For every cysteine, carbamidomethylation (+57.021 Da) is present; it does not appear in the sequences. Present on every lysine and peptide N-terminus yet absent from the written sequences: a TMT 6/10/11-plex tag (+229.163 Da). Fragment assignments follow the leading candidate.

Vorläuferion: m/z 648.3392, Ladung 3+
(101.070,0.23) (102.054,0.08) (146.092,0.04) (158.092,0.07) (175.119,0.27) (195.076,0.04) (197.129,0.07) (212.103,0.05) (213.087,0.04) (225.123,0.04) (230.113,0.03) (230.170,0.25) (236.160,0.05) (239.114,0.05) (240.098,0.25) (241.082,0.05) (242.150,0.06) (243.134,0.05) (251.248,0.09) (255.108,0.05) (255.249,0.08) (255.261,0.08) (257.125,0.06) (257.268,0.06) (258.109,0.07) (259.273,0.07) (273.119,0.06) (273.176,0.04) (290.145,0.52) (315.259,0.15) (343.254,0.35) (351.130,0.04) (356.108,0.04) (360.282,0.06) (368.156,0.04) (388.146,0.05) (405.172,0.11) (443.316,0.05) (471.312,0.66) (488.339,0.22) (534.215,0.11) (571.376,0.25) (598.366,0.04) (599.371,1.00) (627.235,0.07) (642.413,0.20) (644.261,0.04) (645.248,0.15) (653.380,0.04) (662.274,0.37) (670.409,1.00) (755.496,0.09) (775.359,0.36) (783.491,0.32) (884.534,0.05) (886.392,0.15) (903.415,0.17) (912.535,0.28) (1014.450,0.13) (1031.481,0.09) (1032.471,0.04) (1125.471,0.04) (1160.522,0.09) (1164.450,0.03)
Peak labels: 101.07: immonium Q; 102.05: immonium E; 158.09: y_1-NH3; 175.12: y_1; 225.12: internal-LE-H2O; 230.11: internal-EQ-CO; 230.17: intact tag; 240.10: internal-EQ-H2O; 242.15: internal-QI; 243.13: internal-LE; 257.13: internal-QQ; 258.11: internal-EQ; 273.12: y_2-NH3; 290.15: y_2; 315.26: a_1; 343.25: b_1; 388.15: y_3-NH3; 405.17: y_3; 443.32: a_2; 471.31: b_2; 534.22: y_4; 571.38: a_3; 599.37: b_3; 642.41: a_4; 644.26: y_5-H2O; 645.25: y_5-NH3; 653.38: b_4-NH3; 662.27: y_5; 670.41: b_4; 755.50: a_5; 775.36: y_6; 783.49: b_5; 884.53: a_6; 886.39: y_7-NH3; 903.42: y_7; 912.54: b_6; 1014.45: y_8-NH3; 1031.48: y_8; 1160.52: y_9
Sequences that fit:
* IQQALEQQIQEDDR 0.99
Modified residues: only the fixed ones | Formula: C78[13C]4H136N23[15N]O30 | Mass error: -0.1 ppm | Intensity explained: 85% | Cleavages seen: 13 of 13 | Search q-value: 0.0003 | Observed mass: 1941.996 Da | Order not shown by the fragments: none

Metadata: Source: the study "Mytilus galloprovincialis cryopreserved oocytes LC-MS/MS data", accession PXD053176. Taxon: Mytilus galloprovincialis. Experimental condition: material: oocytes; multiplexed conditions: seawater control, DMSO 1.5 M, ethylene glycol 1.5 M, each cryoprotectant with flash freezing or monitored slow freezing; fraction: 3. Enzymatic digestion was performed using trypsin. The instrument in this experiment was LTQ Orbitrap Elite.